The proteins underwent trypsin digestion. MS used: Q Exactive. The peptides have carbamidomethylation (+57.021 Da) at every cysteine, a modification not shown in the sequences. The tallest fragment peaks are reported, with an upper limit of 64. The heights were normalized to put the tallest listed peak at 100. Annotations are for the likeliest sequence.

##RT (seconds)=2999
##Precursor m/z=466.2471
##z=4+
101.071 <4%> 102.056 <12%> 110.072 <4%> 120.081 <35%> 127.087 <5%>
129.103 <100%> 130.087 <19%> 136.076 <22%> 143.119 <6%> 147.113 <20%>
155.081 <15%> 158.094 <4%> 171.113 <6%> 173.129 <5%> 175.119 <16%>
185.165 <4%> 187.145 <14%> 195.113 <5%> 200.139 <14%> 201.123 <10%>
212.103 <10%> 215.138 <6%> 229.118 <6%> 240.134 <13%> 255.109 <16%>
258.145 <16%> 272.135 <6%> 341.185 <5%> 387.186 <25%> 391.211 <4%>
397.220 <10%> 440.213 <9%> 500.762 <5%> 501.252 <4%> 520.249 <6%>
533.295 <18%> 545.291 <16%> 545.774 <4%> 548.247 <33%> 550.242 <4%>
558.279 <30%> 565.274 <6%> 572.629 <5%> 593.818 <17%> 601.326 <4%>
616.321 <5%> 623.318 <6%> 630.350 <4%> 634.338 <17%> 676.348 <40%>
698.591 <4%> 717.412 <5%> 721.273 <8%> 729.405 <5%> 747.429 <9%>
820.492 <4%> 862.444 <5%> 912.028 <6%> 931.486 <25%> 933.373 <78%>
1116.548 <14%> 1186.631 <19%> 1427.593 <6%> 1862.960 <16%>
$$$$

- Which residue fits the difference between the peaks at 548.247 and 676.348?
  The difference is 128.101, which corresponds to lysine (K), residue mass 128.095.

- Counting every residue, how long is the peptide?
  Peptide length = 16 residues.

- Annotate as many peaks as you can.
  - 147.113: y1
- 533.295: y4
- 634.338: y5
- 747.429: y6
- 862.444: y7
- 545.291: y10 2+
- 1186.631: y11
- 593.818: y11 2+
- 272.135: b2
- 548.247: b4
- 676.348: b5
- 500.762: b9 2+
- 558.279: b10 2+
- 729.405: b13 2+
- 572.629: b15 3+
- 129.103: y1-H2O
- 130.087: y1-NH3
- 258.145: y2-H2O
- 387.186: y3-H2O
- 616.321: y5-H2O
- 255.109: b2-NH3
- 391.211: a3
- 520.249: a4
- 931.486: parent 2+
- 127.087: internal-PG-CO
- 143.119: internal-GL-CO
- 155.081: internal-PG
- 171.113: internal-GL
- 187.145: internal-LT-CO
- 201.123: internal-LD-CO
- 212.103: internal-PGG
- 215.138: internal-LT
- 229.118: internal-LD
- 440.213: internal-PGGLD
- 102.056: E immonium
- 120.081: F immonium

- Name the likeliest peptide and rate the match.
  DRFEKPGGLDLTKEEK (almost certain, 99%)

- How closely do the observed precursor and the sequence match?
  Error +0.6 ppm vs. calculated m/z 466.2468.